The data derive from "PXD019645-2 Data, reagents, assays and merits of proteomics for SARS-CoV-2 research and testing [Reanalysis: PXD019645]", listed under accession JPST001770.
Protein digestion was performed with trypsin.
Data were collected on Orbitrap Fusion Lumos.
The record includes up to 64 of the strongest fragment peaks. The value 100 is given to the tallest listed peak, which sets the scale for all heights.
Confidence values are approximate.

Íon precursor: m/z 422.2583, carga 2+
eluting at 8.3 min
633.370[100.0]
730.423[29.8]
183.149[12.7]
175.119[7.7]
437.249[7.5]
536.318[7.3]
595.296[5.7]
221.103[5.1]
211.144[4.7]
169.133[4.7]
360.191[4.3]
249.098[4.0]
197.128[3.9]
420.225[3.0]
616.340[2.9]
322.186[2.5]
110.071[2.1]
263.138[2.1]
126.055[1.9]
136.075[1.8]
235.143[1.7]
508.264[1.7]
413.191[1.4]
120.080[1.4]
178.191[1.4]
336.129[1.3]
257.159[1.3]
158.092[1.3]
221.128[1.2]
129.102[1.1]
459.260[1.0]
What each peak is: 633.37 [y5]; 730.42 [y6]; 183.15 [a2]; 175.12 [y1]; 437.25 [y3]; 536.32 [y4]; 211.14 [b2]; 169.13 [int. PV-CO]; 360.19 [int. PVY]; 197.13 [int. PV]; 420.23 [y3-NH3]; 616.34 [y5-NH3]; 263.14 [int. VY]; 136.08 [Y immonium]; 235.14 [int. VY-CO]; 257.16 [y2-NH3]; 158.09 [y1-NH3]; 459.26 [int. PVYV]
Top hit: LPPVYVR (prob. 99%)
Mods: none
Chemical formula: C41H66N10O9
Theoretical neutral mass: 842.5014 Da
Matched intensity: 86%
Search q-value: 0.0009